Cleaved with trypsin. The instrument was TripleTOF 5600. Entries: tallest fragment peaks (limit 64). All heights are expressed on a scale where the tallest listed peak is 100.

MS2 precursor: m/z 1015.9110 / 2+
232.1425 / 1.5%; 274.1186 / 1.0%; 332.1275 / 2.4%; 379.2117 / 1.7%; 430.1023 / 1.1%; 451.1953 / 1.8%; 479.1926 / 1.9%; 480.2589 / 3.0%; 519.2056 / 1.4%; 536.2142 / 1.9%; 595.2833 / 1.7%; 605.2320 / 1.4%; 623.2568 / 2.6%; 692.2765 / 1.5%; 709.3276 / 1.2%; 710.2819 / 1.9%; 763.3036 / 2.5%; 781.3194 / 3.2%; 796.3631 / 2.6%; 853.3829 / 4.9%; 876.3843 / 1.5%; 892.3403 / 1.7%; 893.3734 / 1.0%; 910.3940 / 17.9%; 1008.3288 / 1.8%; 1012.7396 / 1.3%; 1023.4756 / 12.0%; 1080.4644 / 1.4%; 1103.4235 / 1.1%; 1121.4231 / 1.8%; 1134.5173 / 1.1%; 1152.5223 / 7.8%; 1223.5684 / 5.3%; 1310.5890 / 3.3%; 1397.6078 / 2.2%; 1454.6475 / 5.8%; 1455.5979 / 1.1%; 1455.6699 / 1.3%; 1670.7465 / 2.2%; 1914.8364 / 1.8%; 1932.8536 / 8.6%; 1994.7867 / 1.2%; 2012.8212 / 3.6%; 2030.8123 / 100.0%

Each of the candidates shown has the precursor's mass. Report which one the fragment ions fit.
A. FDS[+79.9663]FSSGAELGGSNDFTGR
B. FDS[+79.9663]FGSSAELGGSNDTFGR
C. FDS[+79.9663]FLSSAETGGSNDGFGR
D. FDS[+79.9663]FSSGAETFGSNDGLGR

Which one? B, FDS[+79.9663]FGSSAELGGSNDTFGR.

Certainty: near certain, 99%
Ions assigned: 232.1425 -> y2; 332.1275 -> b3-H3PO4; 379.2117 -> y3; 430.1023 -> b3; 479.1926 -> b4-H3PO4; 480.2589 -> y4; 536.2142 -> b5-H3PO4; 595.2833 -> y5; 623.2568 -> b6-H3PO4; 709.3276 -> y6; 710.2819 -> b7-H3PO4; 781.3194 -> b8-H3PO4; 796.3631 -> y7; 853.3829 -> y8; 893.3734 -> y9-NH3; 910.3940 -> y9; 1008.3288 -> b9; 1023.4756 -> y10; 1080.4644 -> b11-H3PO4; 1103.4235 -> b10-H2O; 1121.4231 -> b10; 1134.5173 -> y11-H2O; 1152.5223 -> y11; 1223.5684 -> y12; 1310.5890 -> y13; 1397.6078 -> y14; 1454.6475 -> y15; 1670.7465 -> y17-H3PO4; 2030.8123 -> prec